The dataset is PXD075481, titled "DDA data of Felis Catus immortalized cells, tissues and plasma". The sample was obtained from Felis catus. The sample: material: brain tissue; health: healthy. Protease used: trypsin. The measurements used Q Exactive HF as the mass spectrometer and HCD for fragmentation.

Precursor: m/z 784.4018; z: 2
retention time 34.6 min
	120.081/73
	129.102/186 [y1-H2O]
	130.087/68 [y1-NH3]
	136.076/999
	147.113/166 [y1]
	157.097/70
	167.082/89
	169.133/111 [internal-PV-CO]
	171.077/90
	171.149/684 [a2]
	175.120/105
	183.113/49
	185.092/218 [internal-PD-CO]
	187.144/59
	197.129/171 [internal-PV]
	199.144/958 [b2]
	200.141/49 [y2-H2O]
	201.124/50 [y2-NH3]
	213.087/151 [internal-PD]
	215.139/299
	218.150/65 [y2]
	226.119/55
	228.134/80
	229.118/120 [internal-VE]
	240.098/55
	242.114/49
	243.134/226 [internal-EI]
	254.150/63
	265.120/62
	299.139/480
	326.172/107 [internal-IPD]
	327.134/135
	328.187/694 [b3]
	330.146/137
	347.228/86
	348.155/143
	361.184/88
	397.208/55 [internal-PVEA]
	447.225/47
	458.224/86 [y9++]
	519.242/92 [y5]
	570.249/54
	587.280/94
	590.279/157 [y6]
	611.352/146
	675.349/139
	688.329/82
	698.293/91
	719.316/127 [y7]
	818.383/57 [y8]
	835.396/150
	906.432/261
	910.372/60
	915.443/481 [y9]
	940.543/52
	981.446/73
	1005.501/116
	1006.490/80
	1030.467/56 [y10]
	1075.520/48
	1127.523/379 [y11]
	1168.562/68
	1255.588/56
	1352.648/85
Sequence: VVEIPDPVEAGEDAK
Assignment confidence: 99%
Competing matches: none in contention
PTMs: none
Elemental formula: C68H110N16O26
Monoisotopic mass: 1566.7777 Da
Precursor mass error: +7.2 ppm
Explained intensity: 53%
Protein: Protein-glutamine gamma-glutamyltransferase 2 (TGM2, A0ABI7XYT1)
Neutral mass: 1566.789 Da
Order not fixed by the main ion series: G11-D13
Likely also present: ITPSYVAFTPEGER, 2+, precursor 783.90. Ions: y1 = 175.120, b2 = 215.139, y3 = 361.184, y5 = 587.280, y6 = 688.329, y7 = 835.396, y8 = 906.432, y9 = 1005.501, y10 = 1168.562, y11 = 1255.588, y12 = 1352.648